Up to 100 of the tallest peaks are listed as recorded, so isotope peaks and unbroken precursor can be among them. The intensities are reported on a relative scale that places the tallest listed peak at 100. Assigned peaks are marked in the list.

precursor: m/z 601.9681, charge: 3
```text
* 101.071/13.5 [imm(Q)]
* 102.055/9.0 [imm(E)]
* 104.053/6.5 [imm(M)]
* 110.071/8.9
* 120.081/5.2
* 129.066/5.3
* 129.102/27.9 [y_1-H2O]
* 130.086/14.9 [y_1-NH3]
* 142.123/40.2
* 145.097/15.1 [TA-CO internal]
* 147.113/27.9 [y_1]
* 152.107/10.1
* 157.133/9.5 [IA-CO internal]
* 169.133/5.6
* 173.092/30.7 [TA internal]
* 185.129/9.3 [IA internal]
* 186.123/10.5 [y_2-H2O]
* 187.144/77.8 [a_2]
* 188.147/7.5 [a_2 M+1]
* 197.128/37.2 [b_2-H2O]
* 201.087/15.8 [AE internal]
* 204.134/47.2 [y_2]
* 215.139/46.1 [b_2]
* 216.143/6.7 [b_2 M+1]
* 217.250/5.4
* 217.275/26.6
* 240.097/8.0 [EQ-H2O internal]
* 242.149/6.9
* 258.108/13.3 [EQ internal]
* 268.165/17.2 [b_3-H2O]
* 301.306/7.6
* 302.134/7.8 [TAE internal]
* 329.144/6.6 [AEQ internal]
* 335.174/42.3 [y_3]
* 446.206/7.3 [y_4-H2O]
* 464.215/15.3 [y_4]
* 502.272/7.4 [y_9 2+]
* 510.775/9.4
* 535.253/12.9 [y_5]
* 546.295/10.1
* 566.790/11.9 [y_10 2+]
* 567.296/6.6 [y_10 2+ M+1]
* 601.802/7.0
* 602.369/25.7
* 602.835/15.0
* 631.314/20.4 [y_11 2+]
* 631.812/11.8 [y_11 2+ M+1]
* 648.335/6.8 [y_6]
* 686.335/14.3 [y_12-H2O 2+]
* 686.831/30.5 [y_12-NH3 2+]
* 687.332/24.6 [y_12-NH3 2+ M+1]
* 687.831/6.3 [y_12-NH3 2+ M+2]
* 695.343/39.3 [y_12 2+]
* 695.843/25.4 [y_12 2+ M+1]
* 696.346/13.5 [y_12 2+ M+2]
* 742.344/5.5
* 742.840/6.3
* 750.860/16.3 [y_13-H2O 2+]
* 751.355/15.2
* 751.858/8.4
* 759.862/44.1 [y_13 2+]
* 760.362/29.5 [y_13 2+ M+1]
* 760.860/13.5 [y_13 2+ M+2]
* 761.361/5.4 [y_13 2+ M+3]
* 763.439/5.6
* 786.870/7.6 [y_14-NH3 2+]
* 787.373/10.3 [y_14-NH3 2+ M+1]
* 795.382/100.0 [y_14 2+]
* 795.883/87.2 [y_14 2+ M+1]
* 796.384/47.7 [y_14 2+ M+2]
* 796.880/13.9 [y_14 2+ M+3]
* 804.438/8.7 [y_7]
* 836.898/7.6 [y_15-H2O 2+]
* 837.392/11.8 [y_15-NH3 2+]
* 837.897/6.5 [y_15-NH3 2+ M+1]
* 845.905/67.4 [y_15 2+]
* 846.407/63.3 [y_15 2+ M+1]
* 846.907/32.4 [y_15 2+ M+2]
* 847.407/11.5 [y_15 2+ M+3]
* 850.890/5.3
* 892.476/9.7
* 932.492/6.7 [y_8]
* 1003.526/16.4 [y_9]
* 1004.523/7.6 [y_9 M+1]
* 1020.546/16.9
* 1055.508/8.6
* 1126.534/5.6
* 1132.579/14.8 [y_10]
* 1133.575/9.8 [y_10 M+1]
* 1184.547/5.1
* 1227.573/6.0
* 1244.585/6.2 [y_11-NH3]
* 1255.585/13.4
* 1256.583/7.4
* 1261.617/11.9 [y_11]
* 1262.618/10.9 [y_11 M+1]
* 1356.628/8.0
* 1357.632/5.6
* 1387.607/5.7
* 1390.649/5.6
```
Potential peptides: {"ITAEQEEAQRIAEMGK": "99%"}
Formula: C74H126N22O28S; Precursor mass error: -0.4 ppm; Share of listed intensity explained: 81%; Bonds covered: 15 of 15

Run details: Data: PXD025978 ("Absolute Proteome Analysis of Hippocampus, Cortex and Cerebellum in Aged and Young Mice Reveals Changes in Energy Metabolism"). Sample origin: Mus musculus. Recorded for this sample: strain: C57BL/10J; extract: SDS lysate, MED FASP LysC and trypsin digest. Proteolytic enzyme: trypsin. MS2 spectra: HCD, acquired on Q Exactive HF.